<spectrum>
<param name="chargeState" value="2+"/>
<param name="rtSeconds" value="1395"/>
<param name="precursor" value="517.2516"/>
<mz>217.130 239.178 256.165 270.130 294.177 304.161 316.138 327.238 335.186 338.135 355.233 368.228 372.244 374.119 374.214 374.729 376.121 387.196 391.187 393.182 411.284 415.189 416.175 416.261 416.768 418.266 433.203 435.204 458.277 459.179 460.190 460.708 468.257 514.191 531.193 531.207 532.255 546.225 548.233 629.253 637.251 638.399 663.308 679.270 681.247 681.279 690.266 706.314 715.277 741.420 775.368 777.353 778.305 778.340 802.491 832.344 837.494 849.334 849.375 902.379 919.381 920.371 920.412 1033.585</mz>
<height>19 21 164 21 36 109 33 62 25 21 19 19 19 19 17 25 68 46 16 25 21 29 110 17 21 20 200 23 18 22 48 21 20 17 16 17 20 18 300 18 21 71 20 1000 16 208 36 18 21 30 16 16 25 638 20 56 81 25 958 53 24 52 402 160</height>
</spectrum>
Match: LAAVMDEER
Confidence in the match: almost certain
Elemental formula: C42H72N12O16S
Calculated mass: 1032.4910 Da
Precursor error: -2.3 ppm
Bond coverage: 7 of 8
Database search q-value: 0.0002
Protein match: propionyl-CoA carboxylase (CCNA_02261, A0A0H3CA85)
Location: 431-439
Organism: Caulobacter vibrioides
Observed mass: 1032.489 Da
Specificity: one end was not made by the enzyme
Residues whose order the peaks leave open: E8-R9
Peaks accounted for: 256.165 -> b3 | 304.161 -> y2 | 327.238 -> a4 | 355.233 -> b4 | 374.119 -> int DEE | 415.189 -> y3-H2O | 416.175 -> y3-NH3 | 433.203 -> y3 | 460.708 -> y8++ | 531.207 -> y4-NH3 | 548.233 -> y4 | 679.270 -> y5 | 778.340 -> y6 | 832.344 -> y7-NH3 | 849.375 -> y7 | 920.412 -> y8

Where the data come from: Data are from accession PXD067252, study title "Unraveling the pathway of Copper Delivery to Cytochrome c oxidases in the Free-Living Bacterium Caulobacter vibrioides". Organism of origin: Caulobacter vibrioides NA1000. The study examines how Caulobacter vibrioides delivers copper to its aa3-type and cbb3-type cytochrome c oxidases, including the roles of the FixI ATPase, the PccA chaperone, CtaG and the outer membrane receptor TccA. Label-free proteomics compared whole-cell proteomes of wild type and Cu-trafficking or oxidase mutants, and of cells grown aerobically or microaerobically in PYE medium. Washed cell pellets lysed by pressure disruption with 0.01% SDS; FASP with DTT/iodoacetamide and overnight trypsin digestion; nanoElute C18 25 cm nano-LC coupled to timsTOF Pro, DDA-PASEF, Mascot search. The sample: strain: NA1000; material: whole cells. Proteolysis: trypsin. The mass spectrometer was timsTOF Pro.